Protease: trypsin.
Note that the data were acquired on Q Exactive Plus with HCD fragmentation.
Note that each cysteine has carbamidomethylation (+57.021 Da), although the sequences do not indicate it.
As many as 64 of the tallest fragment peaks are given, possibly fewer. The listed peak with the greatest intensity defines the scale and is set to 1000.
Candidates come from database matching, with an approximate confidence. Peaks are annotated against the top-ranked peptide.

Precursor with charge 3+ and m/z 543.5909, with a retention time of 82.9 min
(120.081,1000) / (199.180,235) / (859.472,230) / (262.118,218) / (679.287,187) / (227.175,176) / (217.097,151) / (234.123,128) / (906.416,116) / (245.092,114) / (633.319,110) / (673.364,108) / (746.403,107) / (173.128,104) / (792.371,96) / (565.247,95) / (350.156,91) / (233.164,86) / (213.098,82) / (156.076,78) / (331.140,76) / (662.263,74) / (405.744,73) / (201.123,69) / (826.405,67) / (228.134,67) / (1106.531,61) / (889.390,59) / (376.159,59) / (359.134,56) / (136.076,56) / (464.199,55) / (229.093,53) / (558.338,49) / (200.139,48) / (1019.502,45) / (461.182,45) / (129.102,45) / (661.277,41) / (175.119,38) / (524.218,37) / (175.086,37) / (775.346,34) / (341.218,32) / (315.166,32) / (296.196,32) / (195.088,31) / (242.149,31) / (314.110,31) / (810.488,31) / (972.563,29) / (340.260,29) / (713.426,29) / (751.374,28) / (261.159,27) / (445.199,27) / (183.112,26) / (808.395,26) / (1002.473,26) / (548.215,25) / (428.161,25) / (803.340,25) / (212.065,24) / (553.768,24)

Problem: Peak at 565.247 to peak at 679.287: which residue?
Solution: Here the gap is 114.040, a match for asparagine (N) with its residue mass of 114.043.

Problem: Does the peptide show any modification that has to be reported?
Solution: No modifications to list.

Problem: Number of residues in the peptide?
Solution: 14 residues in total.

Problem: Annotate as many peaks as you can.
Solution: imm F at 120.081, b2+ at 262.118, y6+ at 679.287, a2+ at 234.123, y8+ at 906.416, b2-NH3+ at 245.092, SL-CO internal at 173.128, y7+ at 792.371, y5+ at 565.247, y3+ at 350.156, y2+ at 213.098, y1+ at 156.076, y6-H2O++ at 331.140, y6-NH3+ at 662.263, SL internal at 201.123, LN internal at 228.134, y10+ at 1106.531, y8-NH3+ at 889.390, b3+ at 376.159, b3-NH3+ at 359.134, y4+ at 464.199, NN internal at 229.093, LN-CO internal at 200.139, y9+ at 1019.502, y6-H2O+ at 661.277, y7-NH3+ at 775.346, LNL internal at 341.218, SLN internal at 315.166, y2-H2O+ at 195.088, y8-NH3++ at 445.199, SL-H2O internal at 183.112, y9-NH3+ at 1002.473, y5-NH3+ at 548.215, y10++ at 553.768

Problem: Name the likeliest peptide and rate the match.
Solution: FNNFSLNLNTNHGH (prob. 99%)

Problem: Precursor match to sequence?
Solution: The m/z should be 543.5903 in theory, so the error is +1.1 ppm.

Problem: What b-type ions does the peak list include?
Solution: b2 and b3.

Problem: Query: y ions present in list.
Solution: y1, y2, y3, y4, y5, y6, y7, y8, y9 and y10.